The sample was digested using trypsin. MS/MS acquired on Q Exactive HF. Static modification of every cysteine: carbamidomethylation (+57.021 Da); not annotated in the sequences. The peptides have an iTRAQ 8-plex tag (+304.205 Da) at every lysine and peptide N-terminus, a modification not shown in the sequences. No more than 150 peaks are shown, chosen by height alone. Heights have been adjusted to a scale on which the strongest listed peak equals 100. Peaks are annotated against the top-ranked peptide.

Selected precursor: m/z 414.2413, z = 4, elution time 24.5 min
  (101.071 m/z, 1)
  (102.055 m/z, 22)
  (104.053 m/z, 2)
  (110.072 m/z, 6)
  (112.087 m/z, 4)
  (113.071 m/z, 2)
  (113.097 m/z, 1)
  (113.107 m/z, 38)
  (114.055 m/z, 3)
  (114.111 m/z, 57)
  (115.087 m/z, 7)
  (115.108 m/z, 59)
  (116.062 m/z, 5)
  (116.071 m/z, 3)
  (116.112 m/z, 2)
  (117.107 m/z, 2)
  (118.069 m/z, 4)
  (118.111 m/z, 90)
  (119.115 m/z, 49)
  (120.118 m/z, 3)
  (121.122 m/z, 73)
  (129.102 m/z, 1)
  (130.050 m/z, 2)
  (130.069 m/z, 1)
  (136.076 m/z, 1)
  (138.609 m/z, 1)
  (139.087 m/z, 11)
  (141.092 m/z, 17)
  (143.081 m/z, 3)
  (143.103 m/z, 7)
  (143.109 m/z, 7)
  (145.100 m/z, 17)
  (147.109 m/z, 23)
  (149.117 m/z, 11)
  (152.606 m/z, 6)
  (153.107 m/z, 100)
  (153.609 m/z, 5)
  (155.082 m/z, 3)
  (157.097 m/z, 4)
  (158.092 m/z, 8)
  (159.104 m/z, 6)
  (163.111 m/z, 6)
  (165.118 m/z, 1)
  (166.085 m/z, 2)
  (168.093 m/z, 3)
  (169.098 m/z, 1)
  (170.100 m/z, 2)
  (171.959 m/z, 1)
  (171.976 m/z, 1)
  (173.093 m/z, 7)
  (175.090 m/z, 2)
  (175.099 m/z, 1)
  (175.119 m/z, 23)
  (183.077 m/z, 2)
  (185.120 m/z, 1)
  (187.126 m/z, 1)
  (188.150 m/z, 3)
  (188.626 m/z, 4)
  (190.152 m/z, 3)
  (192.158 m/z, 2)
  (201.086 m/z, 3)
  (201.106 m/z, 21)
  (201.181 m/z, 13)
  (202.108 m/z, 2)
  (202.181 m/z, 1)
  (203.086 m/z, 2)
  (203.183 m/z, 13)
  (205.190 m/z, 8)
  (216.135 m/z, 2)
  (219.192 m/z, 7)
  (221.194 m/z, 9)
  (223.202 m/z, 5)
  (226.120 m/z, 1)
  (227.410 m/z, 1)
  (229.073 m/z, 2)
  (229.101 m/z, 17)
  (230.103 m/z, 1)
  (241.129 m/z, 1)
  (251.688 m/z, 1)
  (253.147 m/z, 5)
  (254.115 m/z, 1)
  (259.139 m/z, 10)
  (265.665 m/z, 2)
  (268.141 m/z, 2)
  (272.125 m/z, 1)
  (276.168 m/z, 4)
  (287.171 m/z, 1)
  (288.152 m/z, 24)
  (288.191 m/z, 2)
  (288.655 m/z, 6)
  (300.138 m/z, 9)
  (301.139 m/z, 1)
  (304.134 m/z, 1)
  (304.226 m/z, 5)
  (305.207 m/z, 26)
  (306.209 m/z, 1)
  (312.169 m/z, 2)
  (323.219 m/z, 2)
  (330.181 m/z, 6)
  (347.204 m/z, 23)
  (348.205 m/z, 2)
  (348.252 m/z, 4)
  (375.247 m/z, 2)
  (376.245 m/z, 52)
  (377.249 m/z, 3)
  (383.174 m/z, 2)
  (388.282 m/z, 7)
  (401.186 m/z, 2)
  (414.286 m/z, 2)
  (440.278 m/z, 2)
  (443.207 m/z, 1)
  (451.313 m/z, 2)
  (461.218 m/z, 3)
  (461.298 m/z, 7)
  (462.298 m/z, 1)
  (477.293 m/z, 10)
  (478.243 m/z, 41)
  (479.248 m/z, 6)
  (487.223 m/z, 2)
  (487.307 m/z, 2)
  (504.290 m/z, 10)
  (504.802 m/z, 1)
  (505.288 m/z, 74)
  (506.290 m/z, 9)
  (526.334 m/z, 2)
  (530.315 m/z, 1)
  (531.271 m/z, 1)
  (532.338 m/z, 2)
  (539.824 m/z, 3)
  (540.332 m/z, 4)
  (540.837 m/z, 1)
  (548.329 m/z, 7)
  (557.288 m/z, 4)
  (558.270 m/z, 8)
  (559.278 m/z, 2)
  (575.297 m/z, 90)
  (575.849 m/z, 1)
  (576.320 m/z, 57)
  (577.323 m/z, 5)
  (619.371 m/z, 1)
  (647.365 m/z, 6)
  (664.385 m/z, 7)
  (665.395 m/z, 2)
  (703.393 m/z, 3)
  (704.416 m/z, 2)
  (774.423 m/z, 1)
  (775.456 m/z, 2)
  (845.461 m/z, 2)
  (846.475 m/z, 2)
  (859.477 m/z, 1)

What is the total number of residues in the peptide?
Number of residues: 10.

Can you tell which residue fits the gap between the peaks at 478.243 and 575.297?
The difference is 97.054, which corresponds to proline (P), residue mass 97.053.

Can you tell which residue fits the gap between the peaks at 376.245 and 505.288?
Delta = 129.043; match: glutamate (E) (residue mass 129.043).

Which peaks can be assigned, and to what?
102.055 → immonium E
104.053 → immonium M
112.087 → immonium R-NH3
113.107 → tag reporter
114.111 → tag reporter
115.087 → internal-AA-CO
115.108 → tag reporter
116.112 → tag reporter
117.107 → tag reporter
118.111 → tag reporter
119.115 → tag reporter
120.118 → tag reporter
121.122 → tag reporter
143.081 → internal-AA
155.082 → internal-AT-H2O
158.092 → y1-NH3
173.093 → internal-AT
175.090 → internal-MA-CO
175.119 → y1
183.077 → internal-EA-H2O
201.086 → internal-EA
201.106 → internal-PM-CO
202.108 → internal-PM-CO isotope
203.086 → internal-MA
229.101 → internal-PM
230.103 → internal-PM isotope
254.115 → internal-EAA-H2O
259.139 → y2-NH3
272.125 → internal-EAA
276.168 → y2
288.152 → y5 2+
288.655 → y5 2+ isotope
300.138 → internal-PMA
301.139 → internal-PMA isotope
304.134 → internal-MAT
330.181 → y3-NH3
347.204 → y3
348.205 → y3 isotope
348.252 → a1
376.245 → b1
377.249 → b1 isotope
401.186 → internal-PMAT
461.218 → y4-NH3
477.293 → a2
478.243 → y4
479.248 → y4 isotope
505.288 → b2
506.290 → b2 isotope
539.824 → y7 2+
540.332 → b5 2+
540.837 → b5 2+ isotope
548.329 → a3
557.288 → y5-H2O
558.270 → y5-NH3
559.278 → y5-NH3 isotope
575.297 → y5
576.320 → b3
577.323 → b3 isotope
619.371 → a4
647.365 → b4

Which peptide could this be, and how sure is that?
1) AEAAKPMATR | high

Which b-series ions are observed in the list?
b1, b2, b3, b4 and b5.

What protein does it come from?
Collagen alpha-3(VI) chain (A0A8C2RV80), residues 2912 to 2921; the same sequence is also encoded elsewhere (other genes: 3).